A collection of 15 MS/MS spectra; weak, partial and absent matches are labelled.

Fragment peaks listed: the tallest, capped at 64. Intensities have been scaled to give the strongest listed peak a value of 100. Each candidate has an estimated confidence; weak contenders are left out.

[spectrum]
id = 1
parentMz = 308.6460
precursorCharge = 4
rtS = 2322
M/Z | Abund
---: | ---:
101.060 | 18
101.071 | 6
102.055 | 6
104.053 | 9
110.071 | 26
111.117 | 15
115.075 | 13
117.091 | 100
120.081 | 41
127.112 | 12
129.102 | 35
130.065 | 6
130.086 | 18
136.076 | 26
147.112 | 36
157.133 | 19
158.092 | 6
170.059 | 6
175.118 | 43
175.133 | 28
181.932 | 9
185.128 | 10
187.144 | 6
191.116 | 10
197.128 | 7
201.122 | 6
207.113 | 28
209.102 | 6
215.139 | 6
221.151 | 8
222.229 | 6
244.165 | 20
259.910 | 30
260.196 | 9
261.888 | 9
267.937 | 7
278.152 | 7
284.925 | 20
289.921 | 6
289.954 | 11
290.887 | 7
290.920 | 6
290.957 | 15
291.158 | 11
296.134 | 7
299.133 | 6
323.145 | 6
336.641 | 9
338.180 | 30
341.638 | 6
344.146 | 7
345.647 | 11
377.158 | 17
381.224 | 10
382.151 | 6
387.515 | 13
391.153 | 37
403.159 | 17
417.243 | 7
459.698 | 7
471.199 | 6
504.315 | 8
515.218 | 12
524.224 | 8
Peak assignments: 102.06 is E immonium; 136.08 is Y immonium; 157.13 is a2; 158.09 is y1-NH3; 175.12 is y1; 185.13 is b2; 290.89 is y9++++; 338.18 is y2; 403.16 is y6++; 459.70 is y7++; 515.22 is y8-H2O++; 524.22 is y8++
First choice: ALELDSNLYR + a calcium ion in place of two protons (+37.947 Da) (site open) 90%

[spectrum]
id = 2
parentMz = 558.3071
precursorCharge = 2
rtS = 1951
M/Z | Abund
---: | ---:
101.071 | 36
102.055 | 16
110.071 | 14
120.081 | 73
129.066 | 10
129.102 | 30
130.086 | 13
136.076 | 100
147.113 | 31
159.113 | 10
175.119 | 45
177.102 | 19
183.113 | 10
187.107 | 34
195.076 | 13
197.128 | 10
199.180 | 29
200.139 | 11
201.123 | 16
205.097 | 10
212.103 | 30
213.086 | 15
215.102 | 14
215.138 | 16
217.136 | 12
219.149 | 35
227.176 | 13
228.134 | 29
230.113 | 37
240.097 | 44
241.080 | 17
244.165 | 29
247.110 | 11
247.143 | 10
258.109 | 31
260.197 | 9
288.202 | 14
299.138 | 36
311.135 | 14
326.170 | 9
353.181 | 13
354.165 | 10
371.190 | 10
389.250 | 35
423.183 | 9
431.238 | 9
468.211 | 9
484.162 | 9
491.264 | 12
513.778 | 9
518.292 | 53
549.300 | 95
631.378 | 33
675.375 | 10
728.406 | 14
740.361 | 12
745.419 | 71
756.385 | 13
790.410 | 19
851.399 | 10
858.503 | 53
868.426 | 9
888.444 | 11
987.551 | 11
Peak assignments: 101.07 is a1; 102.06 is E immonium; 129.10 is y1-H2O; 130.09 is y1-NH3; 147.11 is y1; 230.11 is a2; 240.10 is b2-H2O; 241.08 is b2-NH3; 244.17 is y2; 258.11 is b2; 353.18 is b3-H2O; 354.17 is b3-NH3; 371.19 is b3; 518.29 is y5-NH3; 549.30 is parent-H2O++; 728.41 is y7-NH3; 745.42 is y7; 858.50 is y8; 987.55 is y9
First choice: QELP[+15.9949]PPPPPK 15%; alternatively QELPP[+15.9949]PPPPK 15%; alternatively QELPPP[+15.9949]PPPK 15%; alternatively QELPPPP[+15.9949]PPK 15%
The fragments leave the site open.

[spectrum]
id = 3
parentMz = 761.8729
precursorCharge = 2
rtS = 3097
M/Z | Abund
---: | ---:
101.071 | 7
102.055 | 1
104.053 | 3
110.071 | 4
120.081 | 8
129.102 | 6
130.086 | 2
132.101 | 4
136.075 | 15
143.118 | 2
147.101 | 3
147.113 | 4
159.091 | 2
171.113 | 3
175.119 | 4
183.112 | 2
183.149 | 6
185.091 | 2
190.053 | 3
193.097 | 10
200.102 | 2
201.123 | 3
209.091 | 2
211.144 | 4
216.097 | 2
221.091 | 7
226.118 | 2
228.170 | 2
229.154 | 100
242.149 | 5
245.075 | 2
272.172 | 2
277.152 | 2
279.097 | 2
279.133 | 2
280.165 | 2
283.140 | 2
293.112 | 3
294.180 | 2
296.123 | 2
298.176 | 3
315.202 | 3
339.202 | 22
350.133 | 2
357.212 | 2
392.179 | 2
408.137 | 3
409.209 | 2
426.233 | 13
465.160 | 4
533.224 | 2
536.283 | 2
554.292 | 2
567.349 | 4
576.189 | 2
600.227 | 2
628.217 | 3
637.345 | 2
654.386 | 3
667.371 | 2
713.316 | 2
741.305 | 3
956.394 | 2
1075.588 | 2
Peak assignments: 101.07 is Q immonium; 102.06 is E immonium; 132.10 is y1; 136.08 is Y immonium; 185.09 is SP internal; 193.10 is a2; 211.14 is y2-H2O; 216.10 is QS internal; 221.09 is b2; 226.12 is QP internal; 229.15 is y2; 242.15 is LQ internal; 245.08 is ED internal; 277.15 is YL internal; 279.10 is DY internal; 280.17 is SPL-H2O internal; 293.11 is YE internal; 298.18 is SPL internal; 339.20 is y3-H2O; 350.13 is b3; 357.21 is y3; 392.18 is DYL internal; 408.14 is YED internal; 426.23 is LQSP internal; 465.16 is b4; 567.35 is y5; 600.23 is a5; 628.22 is b5; 654.39 is y6; 713.32 is a6; 741.31 is b6; 956.39 is b8
First choice: GYEDYLQSPLQPL 99%

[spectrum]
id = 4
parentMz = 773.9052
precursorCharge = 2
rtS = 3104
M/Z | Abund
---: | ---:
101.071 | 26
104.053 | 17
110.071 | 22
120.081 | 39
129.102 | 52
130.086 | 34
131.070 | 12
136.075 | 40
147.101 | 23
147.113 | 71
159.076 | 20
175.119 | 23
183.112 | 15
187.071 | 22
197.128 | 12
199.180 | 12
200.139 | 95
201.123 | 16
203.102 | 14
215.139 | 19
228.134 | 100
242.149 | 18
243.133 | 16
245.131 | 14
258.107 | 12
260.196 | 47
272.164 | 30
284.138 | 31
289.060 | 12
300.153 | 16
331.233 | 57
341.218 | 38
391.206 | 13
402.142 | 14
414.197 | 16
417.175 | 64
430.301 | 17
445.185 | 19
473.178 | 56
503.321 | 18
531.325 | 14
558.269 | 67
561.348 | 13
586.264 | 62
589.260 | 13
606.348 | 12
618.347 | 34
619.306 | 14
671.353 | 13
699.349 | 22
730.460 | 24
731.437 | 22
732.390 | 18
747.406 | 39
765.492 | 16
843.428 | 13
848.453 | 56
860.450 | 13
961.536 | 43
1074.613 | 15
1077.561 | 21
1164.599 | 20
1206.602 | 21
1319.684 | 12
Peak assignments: 104.05 is M immonium; 110.07 is H immonium; 129.10 is y1-H2O; 130.09 is y1-NH3; 147.11 is y1; 260.20 is y2; 331.23 is y3; 402.14 is C[+47.9847]HI internal; 430.30 is y4; 445.19 is a4; 473.18 is b4; 558.27 is a5; 586.26 is b5; 606.35 is y11++; 671.35 is a6; 699.35 is b6; 747.41 is y7; 848.45 is y8; 961.54 is y9; 1074.61 is y10
First choice: LAC[+47.9847]HILTGEMVAIK 85%

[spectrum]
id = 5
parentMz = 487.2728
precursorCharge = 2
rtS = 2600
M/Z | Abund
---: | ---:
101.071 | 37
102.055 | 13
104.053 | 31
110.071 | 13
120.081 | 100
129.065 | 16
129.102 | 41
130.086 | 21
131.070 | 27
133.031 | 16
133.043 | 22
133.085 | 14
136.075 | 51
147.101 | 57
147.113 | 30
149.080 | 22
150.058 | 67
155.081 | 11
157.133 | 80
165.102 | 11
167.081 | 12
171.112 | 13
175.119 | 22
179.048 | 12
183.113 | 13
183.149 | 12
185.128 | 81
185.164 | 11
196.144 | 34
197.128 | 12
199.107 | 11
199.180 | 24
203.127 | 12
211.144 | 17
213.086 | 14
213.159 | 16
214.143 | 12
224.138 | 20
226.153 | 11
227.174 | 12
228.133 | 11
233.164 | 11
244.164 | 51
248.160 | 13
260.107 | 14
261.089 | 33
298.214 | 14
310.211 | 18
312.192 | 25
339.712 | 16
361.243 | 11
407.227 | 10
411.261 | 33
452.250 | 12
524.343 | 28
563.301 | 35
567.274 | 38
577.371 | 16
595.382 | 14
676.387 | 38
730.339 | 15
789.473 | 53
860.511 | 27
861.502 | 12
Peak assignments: 101.07 is Q immonium; 104.05 is M immonium; 150.06 is y1; 171.11 is a2; 199.11 is b2; 260.11 is y2-H2O; 261.09 is y2-NH3; 312.19 is b3; 411.26 is b4; 524.34 is b5; 577.37 is b6-H2O; 595.38 is b6
First choice: TPLVLATQM 99%

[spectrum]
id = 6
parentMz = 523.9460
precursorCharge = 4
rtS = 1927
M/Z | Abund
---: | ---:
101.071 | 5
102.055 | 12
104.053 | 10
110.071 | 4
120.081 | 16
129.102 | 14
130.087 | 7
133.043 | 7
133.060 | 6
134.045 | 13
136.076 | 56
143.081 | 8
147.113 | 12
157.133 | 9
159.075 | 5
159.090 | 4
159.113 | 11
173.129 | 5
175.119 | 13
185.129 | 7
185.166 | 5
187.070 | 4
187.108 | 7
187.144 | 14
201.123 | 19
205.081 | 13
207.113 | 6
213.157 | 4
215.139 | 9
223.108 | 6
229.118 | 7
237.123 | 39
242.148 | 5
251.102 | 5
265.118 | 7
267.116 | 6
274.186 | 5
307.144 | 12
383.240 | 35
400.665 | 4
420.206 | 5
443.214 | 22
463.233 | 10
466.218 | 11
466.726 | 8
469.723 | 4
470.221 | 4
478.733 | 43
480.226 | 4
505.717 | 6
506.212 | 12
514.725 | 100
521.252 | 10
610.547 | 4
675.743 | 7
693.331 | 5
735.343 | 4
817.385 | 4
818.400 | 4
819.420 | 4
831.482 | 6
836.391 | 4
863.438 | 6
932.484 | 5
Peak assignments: 102.06 is E immonium; 104.05 is M immonium; 129.10 is y1-H2O; 130.09 is y1-NH3; 133.04 is C(cam) immonium; 136.08 is Y immonium; 147.11 is y1; 237.12 is a2; 265.12 is b2; 307.14 is y2; 463.23 is y4; 675.74 is y11++
First choice: TYADYESVNEC[+57.0215]MEGVC[+57.0215]K, carrying a calcium ion in place of two protons (+37.947 Da) at an undetermined site 40%

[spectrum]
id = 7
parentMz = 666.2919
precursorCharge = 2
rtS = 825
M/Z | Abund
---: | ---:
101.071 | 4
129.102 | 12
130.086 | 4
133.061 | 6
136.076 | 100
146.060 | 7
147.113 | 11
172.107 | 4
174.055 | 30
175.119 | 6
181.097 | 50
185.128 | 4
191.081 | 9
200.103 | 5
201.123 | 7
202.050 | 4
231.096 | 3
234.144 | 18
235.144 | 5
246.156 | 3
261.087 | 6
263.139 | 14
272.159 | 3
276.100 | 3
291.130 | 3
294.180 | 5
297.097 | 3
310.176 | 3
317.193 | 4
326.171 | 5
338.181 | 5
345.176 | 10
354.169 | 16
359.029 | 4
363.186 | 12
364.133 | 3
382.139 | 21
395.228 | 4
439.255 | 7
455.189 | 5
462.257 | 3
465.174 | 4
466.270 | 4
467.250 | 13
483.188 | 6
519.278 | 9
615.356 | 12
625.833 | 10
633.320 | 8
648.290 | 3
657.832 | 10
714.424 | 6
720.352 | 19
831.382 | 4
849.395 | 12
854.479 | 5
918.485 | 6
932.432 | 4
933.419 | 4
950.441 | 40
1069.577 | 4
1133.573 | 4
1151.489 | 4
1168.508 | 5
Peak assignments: 129.10 is y1-H2O; 130.09 is y1-NH3; 136.08 is Y immonium; 147.11 is y1; 231.10 is TE internal; 234.14 is y2; 345.18 is y3-H2O; 363.19 is y3; 364.13 is b2-H2O; 382.14 is b2; 455.19 is a3; 462.26 is y4; 465.17 is b3-H2O; 483.19 is b3; 519.28 is y5; 633.32 is y6; 720.35 is y7; 831.38 is y8-H2O; 849.40 is y8; 932.43 is y9-H2O; 933.42 is y9-NH3; 950.44 is y9; 1151.49 is y10-NH3; 1168.51 is y10
First choice: YW[+31.9898]TESNGVESK 90%

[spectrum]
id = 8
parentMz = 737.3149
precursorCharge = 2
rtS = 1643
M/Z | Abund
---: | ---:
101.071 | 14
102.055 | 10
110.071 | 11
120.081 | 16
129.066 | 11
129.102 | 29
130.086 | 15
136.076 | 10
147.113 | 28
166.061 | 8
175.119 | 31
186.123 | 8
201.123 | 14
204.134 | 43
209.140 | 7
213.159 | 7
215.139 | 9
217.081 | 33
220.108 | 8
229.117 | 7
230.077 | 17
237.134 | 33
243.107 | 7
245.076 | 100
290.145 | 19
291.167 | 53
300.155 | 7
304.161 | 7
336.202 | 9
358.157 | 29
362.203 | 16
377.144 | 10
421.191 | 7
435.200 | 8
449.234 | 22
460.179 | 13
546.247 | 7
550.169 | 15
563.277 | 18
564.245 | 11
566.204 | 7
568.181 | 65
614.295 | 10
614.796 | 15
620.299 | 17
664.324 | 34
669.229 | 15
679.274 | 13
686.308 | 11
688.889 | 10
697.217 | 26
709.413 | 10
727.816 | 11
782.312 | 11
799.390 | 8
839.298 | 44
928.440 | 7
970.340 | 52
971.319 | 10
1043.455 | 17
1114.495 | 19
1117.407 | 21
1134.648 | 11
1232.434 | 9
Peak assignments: 102.06 is E immonium; 129.10 is y1-H2O; 130.09 is y1-NH3; 147.11 is y1; 186.12 is y2-H2O; 204.13 is y2; 215.14 is IT internal; 217.08 is a2; 245.08 is b2; 291.17 is y3; 358.16 is b3; 362.20 is y4; 449.23 is y5; 546.25 is y6-NH3; 550.17 is b5-H2O; 563.28 is y6; 568.18 is b5; 664.32 is y7; 669.23 is a6; 697.22 is b6
First choice: DELADEITNSASGK + an aluminium ion in place of three protons (+23.958 Da) (site open) 90%

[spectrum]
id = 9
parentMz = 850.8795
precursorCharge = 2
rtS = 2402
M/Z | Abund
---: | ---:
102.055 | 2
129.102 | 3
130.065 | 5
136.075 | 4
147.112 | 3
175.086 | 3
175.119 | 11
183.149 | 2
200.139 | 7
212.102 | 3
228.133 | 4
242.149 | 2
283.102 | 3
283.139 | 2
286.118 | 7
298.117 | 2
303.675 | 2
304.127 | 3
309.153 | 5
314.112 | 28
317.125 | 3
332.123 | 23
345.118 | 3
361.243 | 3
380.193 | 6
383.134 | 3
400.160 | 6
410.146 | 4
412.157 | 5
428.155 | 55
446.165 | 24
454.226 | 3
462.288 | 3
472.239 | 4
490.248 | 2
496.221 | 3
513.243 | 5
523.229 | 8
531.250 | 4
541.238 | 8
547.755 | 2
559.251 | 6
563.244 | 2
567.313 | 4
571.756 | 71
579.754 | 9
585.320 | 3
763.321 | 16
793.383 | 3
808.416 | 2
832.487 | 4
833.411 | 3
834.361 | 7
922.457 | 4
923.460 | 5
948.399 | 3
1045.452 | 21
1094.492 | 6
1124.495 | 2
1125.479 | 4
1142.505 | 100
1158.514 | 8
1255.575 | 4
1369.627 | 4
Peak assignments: 102.06 is a1; 175.12 is y1; 200.14 is NL-CO internal; 212.10 is PN internal; 228.13 is NL internal; 283.14 is PNA internal; 304.13 is a2; 309.15 is PPN internal; 314.11 is b2-H2O; 317.13 is W[+15.9949]N internal; 332.12 is b2; 380.19 is PPNA internal; 428.16 is b3-H2O; 446.17 is b3; 523.23 is y9++; 541.24 is b4-H2O; 559.25 is b4; 563.24 is y10-NH3++; 571.76 is y10++; 763.32 is y6; 834.36 is y7; 948.40 is y8; 1045.45 is y9; 1124.50 is y10-H2O; 1125.48 is y10-NH3; 1142.51 is y10; 1369.63 is y12
First choice: EW[+15.9949]NLPPNAPAC[+57.0215]MER 75%

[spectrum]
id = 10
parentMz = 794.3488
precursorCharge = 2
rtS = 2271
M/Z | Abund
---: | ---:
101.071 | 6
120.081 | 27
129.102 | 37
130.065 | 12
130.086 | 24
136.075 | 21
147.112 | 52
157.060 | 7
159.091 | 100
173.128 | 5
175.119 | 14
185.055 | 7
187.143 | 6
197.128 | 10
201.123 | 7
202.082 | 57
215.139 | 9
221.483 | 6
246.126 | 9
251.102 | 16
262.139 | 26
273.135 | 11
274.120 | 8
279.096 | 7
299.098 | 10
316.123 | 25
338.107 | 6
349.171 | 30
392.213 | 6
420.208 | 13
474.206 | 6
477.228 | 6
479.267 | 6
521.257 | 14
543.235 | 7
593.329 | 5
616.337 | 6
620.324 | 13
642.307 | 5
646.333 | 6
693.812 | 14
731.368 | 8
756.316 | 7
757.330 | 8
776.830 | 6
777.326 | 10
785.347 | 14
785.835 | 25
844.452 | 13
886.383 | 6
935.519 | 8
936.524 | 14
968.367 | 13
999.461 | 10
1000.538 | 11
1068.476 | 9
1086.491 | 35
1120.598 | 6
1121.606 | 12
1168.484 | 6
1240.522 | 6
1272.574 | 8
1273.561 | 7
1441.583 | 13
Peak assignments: 129.10 is y1-H2O; 130.09 is y1-NH3; 147.11 is y1; 159.09 is W immonium; 173.13 is SL-CO internal; 185.06 is b2-NH3; 201.12 is SL internal; 202.08 is b2; 262.14 is y2; 274.12 is WS internal; 299.10 is b3-NH3; 316.12 is b3; 349.17 is y3; 420.21 is y4; 521.26 is y5; 620.32 is y6; 693.81 is y12++; 785.35 is parent-H2O++; 785.84 is parent-NH3++; 886.38 is y8; 968.37 is b8; 999.46 is y9; 1068.48 is y10-H2O; 1086.49 is y10; 1168.48 is b10; 1272.57 is y11; 1441.58 is b13
First choice: SNNWSLEDVTASDK + a sodium ion in place of a proton (+21.982 Da) (site open) 90%

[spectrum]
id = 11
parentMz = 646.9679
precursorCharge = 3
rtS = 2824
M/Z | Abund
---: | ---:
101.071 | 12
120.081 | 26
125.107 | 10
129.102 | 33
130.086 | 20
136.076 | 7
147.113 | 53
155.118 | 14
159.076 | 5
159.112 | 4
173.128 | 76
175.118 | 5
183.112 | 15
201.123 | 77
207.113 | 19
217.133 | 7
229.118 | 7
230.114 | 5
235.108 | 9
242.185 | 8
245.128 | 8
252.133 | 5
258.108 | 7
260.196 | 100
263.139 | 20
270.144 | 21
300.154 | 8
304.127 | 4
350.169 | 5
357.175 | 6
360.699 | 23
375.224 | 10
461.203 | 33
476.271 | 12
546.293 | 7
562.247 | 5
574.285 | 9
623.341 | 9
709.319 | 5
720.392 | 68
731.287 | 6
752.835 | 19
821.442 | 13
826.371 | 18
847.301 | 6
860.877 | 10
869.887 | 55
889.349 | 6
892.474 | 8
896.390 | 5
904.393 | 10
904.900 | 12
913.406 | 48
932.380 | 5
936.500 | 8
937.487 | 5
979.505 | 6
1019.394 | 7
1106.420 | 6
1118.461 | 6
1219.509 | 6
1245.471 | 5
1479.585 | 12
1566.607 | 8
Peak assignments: none
First choice: not identified

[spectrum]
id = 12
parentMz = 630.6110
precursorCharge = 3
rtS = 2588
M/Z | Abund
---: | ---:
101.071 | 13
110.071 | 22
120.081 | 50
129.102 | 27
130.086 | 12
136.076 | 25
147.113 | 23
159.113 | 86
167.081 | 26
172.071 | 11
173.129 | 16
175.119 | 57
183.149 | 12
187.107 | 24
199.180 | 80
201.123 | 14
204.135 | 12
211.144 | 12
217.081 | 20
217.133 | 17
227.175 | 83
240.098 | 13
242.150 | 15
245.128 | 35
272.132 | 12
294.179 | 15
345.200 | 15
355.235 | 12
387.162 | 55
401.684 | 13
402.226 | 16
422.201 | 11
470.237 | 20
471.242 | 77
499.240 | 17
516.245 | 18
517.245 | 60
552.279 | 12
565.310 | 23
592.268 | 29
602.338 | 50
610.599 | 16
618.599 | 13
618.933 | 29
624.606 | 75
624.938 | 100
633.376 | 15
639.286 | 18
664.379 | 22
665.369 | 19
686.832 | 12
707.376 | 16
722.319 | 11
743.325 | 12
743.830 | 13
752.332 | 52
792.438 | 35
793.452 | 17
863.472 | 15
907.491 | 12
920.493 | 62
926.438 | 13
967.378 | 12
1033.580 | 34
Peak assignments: none
First choice: no confident match

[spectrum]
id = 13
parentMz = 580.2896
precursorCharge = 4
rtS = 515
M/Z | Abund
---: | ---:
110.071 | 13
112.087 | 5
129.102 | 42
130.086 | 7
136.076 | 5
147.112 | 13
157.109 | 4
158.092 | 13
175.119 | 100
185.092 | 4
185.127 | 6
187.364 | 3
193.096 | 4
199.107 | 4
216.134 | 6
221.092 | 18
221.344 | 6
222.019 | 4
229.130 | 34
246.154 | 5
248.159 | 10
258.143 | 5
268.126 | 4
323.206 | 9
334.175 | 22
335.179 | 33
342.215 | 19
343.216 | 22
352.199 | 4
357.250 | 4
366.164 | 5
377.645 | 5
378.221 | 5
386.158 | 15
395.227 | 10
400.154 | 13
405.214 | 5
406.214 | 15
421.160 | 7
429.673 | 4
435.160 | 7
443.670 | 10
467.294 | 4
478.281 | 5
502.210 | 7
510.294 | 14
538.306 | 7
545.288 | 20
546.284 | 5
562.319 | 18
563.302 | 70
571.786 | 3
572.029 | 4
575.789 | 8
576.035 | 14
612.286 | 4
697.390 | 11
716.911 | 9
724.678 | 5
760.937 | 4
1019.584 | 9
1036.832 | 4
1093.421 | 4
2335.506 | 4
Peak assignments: 110.07 is H immonium; 129.10 is y1-H2O; 130.09 is y1-NH3; 147.11 is y1; 185.09 is b3-H2O++; 258.14 is b2; 323.21 is KPP internal; 357.25 is y3; 400.15 is b6++; 435.16 is b7-NH3++; 443.67 is b7++; 467.29 is y4-H2O; 478.28 is y13+++; 502.21 is b4; 510.29 is y9++; 575.79 is parent-H2O++++; 576.04 is parent-NH3++++; 697.39 is y6; 716.91 is y13++; 724.68 is b19+++; 1019.58 is y9
First choice: KEEDC[+57.0215]HSPTSKPPKPDQPLK 90%

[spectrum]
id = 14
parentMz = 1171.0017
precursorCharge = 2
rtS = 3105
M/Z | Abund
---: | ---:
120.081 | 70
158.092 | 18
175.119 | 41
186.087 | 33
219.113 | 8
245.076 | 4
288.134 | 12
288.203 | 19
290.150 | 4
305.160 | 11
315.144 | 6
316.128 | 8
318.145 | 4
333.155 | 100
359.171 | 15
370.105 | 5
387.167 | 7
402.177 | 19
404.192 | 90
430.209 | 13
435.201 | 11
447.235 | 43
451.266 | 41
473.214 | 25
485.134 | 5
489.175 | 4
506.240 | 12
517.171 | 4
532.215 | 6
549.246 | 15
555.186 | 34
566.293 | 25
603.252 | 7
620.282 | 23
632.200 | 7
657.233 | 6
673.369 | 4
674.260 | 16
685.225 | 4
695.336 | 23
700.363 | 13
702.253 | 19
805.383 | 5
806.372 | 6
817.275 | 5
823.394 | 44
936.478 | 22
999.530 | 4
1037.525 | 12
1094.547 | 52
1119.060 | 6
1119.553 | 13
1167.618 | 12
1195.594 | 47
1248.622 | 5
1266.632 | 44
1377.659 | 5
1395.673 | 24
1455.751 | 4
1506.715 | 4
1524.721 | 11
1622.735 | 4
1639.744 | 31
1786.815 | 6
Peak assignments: 120.08 is F immonium; 158.09 is a2; 175.12 is y1; 186.09 is b2; 219.11 is AF internal; 245.08 is DE internal; 288.20 is y2; 290.15 is AFA internal; 305.16 is a3; 315.14 is b3-H2O; 316.13 is b3-NH3; 333.16 is b3; 370.11 is FAC[+47.9847] internal; 387.17 is b4-NH3; 404.19 is b4; 451.27 is y3; 485.13 is AC[+47.9847]FD internal; 517.17 is FAC[+47.9847]F internal; 555.19 is b5; 566.29 is y4; 674.26 is a6; 685.23 is b6-NH3; 695.34 is y5; 702.25 is b6; 805.38 is y6-H2O; 806.37 is y6-NH3; 817.28 is b7; 823.39 is y6; 936.48 is y7; 1037.53 is y8; 1094.55 is y9; 1195.59 is y10; 1248.62 is y11-H2O; 1266.63 is y11; 1377.66 is y12-H2O; 1395.67 is y12; 1506.72 is y13-H2O; 1524.72 is y13; 1639.74 is y14; 1786.82 is y15
First choice: NAFAC[+47.9847]FDEEATGTIQEDYLR 90%

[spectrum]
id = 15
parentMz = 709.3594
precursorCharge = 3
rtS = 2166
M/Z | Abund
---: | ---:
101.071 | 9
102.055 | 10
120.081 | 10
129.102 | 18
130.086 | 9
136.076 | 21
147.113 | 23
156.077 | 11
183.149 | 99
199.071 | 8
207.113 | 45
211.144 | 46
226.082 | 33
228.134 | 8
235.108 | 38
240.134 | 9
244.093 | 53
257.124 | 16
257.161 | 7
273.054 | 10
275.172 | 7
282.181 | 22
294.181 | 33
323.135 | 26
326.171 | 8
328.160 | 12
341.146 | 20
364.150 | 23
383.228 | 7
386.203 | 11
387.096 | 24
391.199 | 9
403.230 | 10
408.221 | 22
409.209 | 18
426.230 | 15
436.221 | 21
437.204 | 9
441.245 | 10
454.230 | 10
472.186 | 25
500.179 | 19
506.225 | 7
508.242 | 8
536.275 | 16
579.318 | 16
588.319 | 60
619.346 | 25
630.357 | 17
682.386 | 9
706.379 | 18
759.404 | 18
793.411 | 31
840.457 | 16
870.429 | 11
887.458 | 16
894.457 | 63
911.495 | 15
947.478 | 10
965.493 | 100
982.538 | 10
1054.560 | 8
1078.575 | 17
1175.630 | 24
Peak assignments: none
First choice: no reliable match

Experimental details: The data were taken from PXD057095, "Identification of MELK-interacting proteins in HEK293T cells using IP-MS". Source species: Homo sapiens. The sample was digested using trypsin. The fragmentation method was HCD, and the measurements were made on Q Exactive HF.